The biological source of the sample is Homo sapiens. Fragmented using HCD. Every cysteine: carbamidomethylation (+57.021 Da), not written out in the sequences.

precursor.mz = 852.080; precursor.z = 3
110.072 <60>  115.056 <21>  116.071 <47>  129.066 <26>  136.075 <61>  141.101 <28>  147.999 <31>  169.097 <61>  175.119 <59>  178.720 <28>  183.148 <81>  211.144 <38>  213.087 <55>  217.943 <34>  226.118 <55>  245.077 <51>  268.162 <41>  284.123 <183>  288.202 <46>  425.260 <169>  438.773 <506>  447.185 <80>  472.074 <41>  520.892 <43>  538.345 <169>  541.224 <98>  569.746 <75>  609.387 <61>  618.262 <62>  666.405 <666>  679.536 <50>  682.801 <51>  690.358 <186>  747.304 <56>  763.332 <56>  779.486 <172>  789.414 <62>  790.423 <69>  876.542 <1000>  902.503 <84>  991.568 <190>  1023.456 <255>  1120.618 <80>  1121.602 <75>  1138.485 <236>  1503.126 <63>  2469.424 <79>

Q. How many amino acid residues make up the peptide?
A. A total of 23 residues.

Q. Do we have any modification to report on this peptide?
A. No reportable modification.

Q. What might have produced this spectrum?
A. DPAYLHYYDPAGAEDPLGAIHLR, near certain, 99%

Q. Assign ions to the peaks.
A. 110.072 [H immonium] | 129.066 [int. AG] | 136.075 [Y immonium] | 141.101 [int. PA-CO] | 169.097 [int. PA] | 175.119 [y1] | 183.148 [int. PL-CO] | 211.144 [int. PL] | 213.087 [b2] | 226.118 [int. PAG] | 245.077 [int. ED] | 284.123 [b3] | 288.202 [y2] | 425.260 [y3] | 438.773 [y8²⁺] | 447.185 [b4] | 538.345 [y4] | 541.224 [int. PAGAED] | 569.746 [b9²⁺] | 609.387 [y5] | 666.405 [y6] | 779.486 [y7] | 876.542 [y8] | 991.568 [y9] | 1023.456 [b8] | 1120.618 [y10] | 1138.485 [b9]

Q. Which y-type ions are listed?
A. y1, y2, y3, y4, y5, y6, y7, y8, y9 and y10.

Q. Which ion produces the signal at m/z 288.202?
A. Assignment for m/z 288.202: y2, i.e. the last 2 residues (LR), charge 1+.

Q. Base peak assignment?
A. The peak at m/z 876.542 is y8: the last 8 residues (PLGAIHLR), charge 1+.

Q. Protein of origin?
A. Pleckstrin (PLEK, P08567), residues 271 to 293.